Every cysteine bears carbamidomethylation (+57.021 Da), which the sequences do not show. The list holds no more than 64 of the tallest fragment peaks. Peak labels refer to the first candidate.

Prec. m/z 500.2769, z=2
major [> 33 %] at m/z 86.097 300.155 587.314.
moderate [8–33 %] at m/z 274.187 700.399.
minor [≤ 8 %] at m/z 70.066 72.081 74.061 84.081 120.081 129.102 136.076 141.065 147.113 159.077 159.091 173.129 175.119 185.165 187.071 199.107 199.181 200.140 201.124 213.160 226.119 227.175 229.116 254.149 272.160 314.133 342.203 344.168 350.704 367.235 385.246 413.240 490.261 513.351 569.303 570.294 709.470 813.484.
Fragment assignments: immonium P (70.066) | immonium V (72.081) | immonium T (74.061) | immonium L/I (86.097) | a2 (159.077) | y1 (175.119) | b2 (187.071) | internal PT (199.107) | internal LL-CO (199.181) | internal DL-CO (201.124) | internal LL (227.175) | internal DL (229.116) | a3 (272.160) | y2 (274.187) | b3 (300.155) | internal PTD (314.133) | internal DLL (342.203) | y6++ (350.704) | a4 (385.246) | b4 (413.240) | y4 (490.261) | y5-H2O (569.303) | y5-NH3 (570.294) | y5 (587.314) | y6 (700.399) | y7 (813.484)
Peptide call: ADLLPTDVR 99%
Mods: none
Precursor error: -0.4 ppm
Intensity explained: 88%
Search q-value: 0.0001
Order not shown by the fragments: A1-D2, T6-D7

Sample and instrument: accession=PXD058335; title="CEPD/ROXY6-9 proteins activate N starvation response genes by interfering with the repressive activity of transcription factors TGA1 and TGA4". Organism of origin: Arabidopsis thaliana. Experimental condition: strain: Col-0; material: root; treatment: biotin 150 µM, 1 h; extract: streptavidin pull-down of biotinylated proteins. Peptides were generated by digestion with trypsin. The experiment used Q Exactive HF as its mass spectrometer. Note that fragments of known charge are reported as if singly charged.